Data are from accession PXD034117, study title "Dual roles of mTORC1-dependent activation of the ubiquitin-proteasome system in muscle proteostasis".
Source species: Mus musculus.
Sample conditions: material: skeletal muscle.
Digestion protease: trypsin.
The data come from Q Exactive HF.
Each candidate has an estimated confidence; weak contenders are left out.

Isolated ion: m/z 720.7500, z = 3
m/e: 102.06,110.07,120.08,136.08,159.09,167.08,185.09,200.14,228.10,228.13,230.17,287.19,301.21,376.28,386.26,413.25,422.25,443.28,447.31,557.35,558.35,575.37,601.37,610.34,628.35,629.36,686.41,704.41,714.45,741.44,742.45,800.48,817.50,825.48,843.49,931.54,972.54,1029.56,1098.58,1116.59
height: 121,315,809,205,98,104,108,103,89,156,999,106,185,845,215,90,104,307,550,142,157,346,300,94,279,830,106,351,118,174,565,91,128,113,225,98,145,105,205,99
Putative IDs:
1. (+229.16)-GVGWLTEGSLNLEQAK(+229.16) (confidence 90%)
Modifications: a TMT 6/10/11-plex tag on the N-terminus and a TMT 6/10/11-plex tag on K16
Chemical formula: C91[13C]8H160N22[15N]2O29
Calculated monoisotopic mass: 2159.1992 Da
Matched intensity: 73%
Bonds covered: 15 of 15
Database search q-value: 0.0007
Source protein: Nebulin-related-anchoring protein (Nrap, Q80XB4)
Stretches of unproven order: none
Fragment ions: imm(E) 102.06 | imm(W) 159.09 | internal-LN-28 200.14 | internal-LN 228.13 | tag ion 230.17 | b1 287.19 | y1 376.28 | b2 386.26 | b3 443.28 | y2 447.31 | y3-17 558.35 | y3 575.37 | a4 601.37 | b4 629.36 | y4-18 686.41 | y4 704.41 | a5 714.45 | b5 742.45 | y5-17 800.48 | y5 817.50 | b6-18 825.48 | b6 843.49 | y6 931.54 | b7 972.54 | b8 1029.56 | b9-18 1098.58 | b9 1116.59